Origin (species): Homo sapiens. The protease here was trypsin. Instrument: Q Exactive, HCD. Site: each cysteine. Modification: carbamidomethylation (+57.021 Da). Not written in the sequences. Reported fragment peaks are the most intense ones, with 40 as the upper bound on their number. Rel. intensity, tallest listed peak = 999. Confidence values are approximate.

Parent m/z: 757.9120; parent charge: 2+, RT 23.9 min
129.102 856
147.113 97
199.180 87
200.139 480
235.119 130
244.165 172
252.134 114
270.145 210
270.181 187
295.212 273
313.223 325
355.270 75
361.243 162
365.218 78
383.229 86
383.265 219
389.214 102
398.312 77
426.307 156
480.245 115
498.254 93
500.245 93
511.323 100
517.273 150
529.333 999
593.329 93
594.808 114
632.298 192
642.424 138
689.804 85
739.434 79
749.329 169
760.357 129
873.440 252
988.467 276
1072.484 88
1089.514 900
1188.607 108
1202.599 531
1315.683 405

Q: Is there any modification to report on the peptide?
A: No, none to report.

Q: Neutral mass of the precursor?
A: 1513.809 Da, from (m/z − 1.00728) × 2.

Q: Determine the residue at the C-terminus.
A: K (lysine).

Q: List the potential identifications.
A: AKLITDLQDQNQK (99%)

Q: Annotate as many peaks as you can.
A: 129.102 [y1-H2O], 147.113 [y1], 200.139 [b2], 295.212 [b3-H2O], 313.223 [b3], 355.270 [int KLI], 389.214 [y3], 398.312 [a4], 426.307 [b4], 500.245 [y4-NH3], 517.273 [y4], 632.298 [y5], 760.357 [y6], 873.440 [y7], 988.467 [y8], 1072.484 [y9-NH3], 1089.514 [y9], 1202.599 [y10], 1315.683 [y11]

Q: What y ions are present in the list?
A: y1, y3, y4, y5, y6, y7, y8, y9, y10 and y11.